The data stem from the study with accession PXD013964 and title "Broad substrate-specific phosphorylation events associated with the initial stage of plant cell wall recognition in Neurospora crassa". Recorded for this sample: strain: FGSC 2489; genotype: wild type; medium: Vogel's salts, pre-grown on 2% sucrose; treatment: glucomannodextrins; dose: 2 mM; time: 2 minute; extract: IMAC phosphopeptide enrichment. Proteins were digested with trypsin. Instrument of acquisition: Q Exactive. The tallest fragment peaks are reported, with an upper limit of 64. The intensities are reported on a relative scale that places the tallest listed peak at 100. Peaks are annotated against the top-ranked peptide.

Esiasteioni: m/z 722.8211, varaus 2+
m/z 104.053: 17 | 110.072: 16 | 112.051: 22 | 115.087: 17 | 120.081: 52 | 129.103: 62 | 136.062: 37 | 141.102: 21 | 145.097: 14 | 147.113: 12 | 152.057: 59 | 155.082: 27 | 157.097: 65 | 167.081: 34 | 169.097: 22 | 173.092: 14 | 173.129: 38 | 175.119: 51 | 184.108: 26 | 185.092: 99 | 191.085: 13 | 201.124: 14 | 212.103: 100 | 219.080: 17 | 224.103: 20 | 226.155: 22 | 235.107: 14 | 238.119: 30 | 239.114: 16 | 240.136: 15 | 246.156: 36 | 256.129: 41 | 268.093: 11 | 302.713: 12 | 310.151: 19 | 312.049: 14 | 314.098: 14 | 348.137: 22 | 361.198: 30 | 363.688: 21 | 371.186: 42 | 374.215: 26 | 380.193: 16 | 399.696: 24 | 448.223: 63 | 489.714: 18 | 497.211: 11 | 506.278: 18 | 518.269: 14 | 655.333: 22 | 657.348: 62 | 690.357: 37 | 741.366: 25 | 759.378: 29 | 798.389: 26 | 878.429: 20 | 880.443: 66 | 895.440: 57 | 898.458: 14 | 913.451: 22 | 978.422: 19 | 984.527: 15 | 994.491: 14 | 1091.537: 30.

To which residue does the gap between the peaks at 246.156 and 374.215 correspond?
The residue mass of glutamine (Q) is 128.059, which matches the gap of 128.059.

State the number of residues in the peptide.
Residue count: 13.

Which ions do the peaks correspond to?
  175.119 y1
  246.156 y2
  374.215 y3
  657.348 y5
  978.422 y8
  489.714 y8(2+)
  185.092 b2
  256.129 b3
  363.688 y6-H3PO4(2+)
  880.443 y8-H3PO4
  994.491 y9-H3PO4
  1091.537 y10-H3PO4
  167.081 b2-H2O
  238.119 b3-H2O
  157.097 a2
  380.193 internal-PAPN

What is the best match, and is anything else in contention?
1) SPAPNPGS[+79.9663]PWQAR - high